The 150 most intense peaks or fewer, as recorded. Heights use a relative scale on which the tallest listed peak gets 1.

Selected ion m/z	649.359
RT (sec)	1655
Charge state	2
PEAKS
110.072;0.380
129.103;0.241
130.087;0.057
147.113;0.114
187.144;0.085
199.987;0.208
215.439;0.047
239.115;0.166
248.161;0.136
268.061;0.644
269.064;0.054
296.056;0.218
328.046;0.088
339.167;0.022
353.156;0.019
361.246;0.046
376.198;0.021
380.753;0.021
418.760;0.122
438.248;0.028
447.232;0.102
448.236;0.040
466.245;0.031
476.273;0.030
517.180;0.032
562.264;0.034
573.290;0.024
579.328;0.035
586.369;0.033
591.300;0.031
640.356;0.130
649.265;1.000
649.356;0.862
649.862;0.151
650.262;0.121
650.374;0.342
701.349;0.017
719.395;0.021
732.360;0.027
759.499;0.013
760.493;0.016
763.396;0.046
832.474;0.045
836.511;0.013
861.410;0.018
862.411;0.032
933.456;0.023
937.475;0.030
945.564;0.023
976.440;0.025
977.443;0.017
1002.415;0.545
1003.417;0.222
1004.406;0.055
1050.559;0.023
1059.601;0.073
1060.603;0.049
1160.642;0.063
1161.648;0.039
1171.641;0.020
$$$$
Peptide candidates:
* HTNILKDDITK, secure
Mods: none
Chemical formula: C56H96N16O19
Matched intensity: 38%
Backbone bonds with an ion: 9 of 10
Protein match: Rhoptry protein (PF3D7_1229300, Q8I5C6)
Protein positions: 161-171
Neutral mass: 1296.703 Da
Order taken from the database: H1-T2
Identified fragments:
110.072,imm(H)
129.103,y1-H2O
130.087,y1-NH3
147.113,y1
239.115,b2
248.161,y2
353.156,b3
361.246,y3
438.248,a4
466.245,b4
476.273,y4
573.290,y5-H2O
579.328,b5
591.300,y5
640.356,prec-H2O(2+)
649.356,prec(2+)
649.862,prec(2+) 13C
719.395,y6
832.474,y7
937.475,b8
945.564,y8
1050.559,b9
1059.601,y9
1060.603,y9 13C

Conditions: In terms of species, the sample is from Plasmodium falciparum 3D7. Sample details: strain: 3D7. The enzyme used for digestion was trypsin. Which instrument and fragmentation? Q Exactive HF-X and HCD.